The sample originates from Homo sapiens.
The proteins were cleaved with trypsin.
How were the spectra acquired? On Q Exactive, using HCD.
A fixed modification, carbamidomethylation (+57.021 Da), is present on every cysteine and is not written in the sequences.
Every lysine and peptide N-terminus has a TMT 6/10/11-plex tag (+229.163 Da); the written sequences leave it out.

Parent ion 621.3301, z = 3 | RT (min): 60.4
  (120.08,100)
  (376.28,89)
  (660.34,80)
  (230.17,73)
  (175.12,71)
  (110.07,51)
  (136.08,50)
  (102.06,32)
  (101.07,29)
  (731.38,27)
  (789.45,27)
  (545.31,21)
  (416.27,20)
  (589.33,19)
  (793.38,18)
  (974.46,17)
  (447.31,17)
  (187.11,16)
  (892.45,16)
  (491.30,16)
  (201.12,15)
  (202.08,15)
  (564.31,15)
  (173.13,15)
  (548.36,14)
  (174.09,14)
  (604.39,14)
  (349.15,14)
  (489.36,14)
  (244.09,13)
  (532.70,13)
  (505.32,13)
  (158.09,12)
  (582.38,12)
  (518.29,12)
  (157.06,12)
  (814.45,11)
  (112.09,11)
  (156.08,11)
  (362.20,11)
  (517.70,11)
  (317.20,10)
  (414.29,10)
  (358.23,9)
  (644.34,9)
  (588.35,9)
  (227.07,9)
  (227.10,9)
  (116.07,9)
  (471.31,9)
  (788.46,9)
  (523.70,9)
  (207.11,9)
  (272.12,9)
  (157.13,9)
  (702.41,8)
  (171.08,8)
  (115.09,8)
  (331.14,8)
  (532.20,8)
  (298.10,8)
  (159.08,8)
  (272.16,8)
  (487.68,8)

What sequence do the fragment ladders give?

The precursor ion (m/z 621.3301, charge 3+) has a neutral mass of 1860.968 Da.

y series from the C-terminal end, starting value H2O + H+ (19.018):
y1 175.12: +156.10 = R
y(n) 518.29: +343.17 = a gap, not read here
y(n) 589.33: +71.04 = A
y(n) 702.41: +113.08 = L/I
y(n) 789.45: +87.04 = S
Spacing between the final y ion and MH+: 1072.53 = a gap, not read here

Reading the b ions from the N-terminus, with a proton (1.007) as the start:
b1 317.20: +316.19 = S with the terminal +229.16
b2 416.27: +99.07 = V
b3 545.31: +129.04 = E
b4 660.34: +115.03 = D
b5 731.38: +71.04 = A
b7 974.46: +243.08 = a gap that fits D + Q, or E + N (order open)

b 974.46 plus y 789.45 differs from the neutral mass plus two protons by 99.07 = V

These singly charged ions give only part of the sequence: SVEDA[243.08]VSLA[343.17]R. L = Leu or Ile.

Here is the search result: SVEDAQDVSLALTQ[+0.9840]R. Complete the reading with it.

243.08: QD, 243.086 by calculation
343.17: LTQ[+0.9840], 343.174 by calculation
Total: 1860.963 Da calculated, 1860.968 Da from the precursor.

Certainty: 98%
What each peak is:
ion	m/z
b(4)+	660.34
cleaved tag	230.17
y(1)+	175.12
E immonium	102.06
Q immonium	101.07
b(5)+	731.38
y(7)+	789.45
b(3)+	545.31
b(2)+	416.27
y(5)+	589.33
b(7)+	974.46
y(1)-NH3+	158.09
y(4)+	518.29
R-NH3 immonium	112.09
b(1)+	317.20
y(6)+	702.41
internal SLA	272.16